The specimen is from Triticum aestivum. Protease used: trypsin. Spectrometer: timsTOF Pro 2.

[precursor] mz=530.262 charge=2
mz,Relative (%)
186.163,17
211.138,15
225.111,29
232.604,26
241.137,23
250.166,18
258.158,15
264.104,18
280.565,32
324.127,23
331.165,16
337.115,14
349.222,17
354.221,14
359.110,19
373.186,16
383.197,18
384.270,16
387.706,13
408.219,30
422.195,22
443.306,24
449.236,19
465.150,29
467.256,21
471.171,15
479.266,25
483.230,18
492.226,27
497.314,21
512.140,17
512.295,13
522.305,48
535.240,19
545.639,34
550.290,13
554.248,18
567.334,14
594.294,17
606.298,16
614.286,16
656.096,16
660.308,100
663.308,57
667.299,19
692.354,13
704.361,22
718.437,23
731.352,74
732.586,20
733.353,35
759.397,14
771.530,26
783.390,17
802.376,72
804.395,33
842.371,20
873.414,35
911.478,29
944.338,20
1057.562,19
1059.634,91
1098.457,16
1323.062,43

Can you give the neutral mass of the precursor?
Using (m/z − 1.00728) × 2, the mass is 1058.509 Da.

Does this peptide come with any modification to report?
None.

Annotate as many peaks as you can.
| m/z | ion |
|---|---|
| 324.127 | b3 |
| 492.226 | b5 |
| 660.308 | b7 |
| 731.352 | b8 |
| 802.376 | b9 |
| 873.414 | b10 |
| 408.219 | internal PAPAA |

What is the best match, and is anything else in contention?
DHAPAPAAAAPA, probability 99%

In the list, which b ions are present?
b3, b5, b7, b8, b9 and b10.

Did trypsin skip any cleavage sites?
None.

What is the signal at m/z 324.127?
That peak, m/z 324.127, is b3: the first 3 residues (DHA), charge 1+.

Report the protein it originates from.
Ribosomal protein L19 (CAMPLR22A2D_LOCUS801, A0A7H4LC69), residues 187 to 198 (not unique: other genes encoding it, 4).